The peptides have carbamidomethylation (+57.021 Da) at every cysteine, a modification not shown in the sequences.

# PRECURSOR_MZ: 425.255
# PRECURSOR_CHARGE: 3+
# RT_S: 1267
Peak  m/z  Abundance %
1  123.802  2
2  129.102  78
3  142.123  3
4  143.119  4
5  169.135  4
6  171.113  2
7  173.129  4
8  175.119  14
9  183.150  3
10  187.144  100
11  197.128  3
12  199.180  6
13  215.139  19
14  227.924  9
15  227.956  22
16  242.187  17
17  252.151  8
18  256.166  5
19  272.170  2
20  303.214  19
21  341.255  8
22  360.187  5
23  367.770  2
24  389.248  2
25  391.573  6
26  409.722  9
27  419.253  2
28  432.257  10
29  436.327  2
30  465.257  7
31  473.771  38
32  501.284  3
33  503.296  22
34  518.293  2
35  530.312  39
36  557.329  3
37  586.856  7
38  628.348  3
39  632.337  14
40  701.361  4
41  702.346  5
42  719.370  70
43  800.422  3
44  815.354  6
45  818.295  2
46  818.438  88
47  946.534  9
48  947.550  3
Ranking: {"TLIKVSEAEKR": "low, 50%", "TLLKVSEAEKR": "low, 50%"}
The I/L forms fit the peaks equally well.
Measured neutral mass: 1272.743 Da
Fragment annotation under the best match: 175.12 -> y(1) | 187.14 -> a(2) | 197.13 -> b(2)-H2O | 215.14 -> b(2) | 242.19 -> int(IK) | 252.15 -> y(4)²⁺ | 303.21 -> y(2) | 341.26 -> int(IKV) | 360.19 -> y(6)²⁺ | 391.57 -> y(10)³⁺ | 409.72 -> y(7)²⁺ | 419.25 -> p-H2O³⁺ | 432.26 -> y(3) | 465.26 -> y(8)-NH3²⁺ | 473.77 -> y(8)²⁺ | 503.30 -> y(4) | 530.31 -> y(9)²⁺ | 586.86 -> y(10)²⁺ | 632.34 -> y(5) | 701.36 -> y(6)-H2O | 702.35 -> y(6)-NH3 | 719.37 -> y(6) | 800.42 -> y(7)-H2O | 818.44 -> y(7) | 946.53 -> y(8)

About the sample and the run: The study covers Mus musculus and Heterocephalus glaber. Proteins were digested with trypsin. Instrument = Orbitrap Exploris 480; fragmentation = HCD.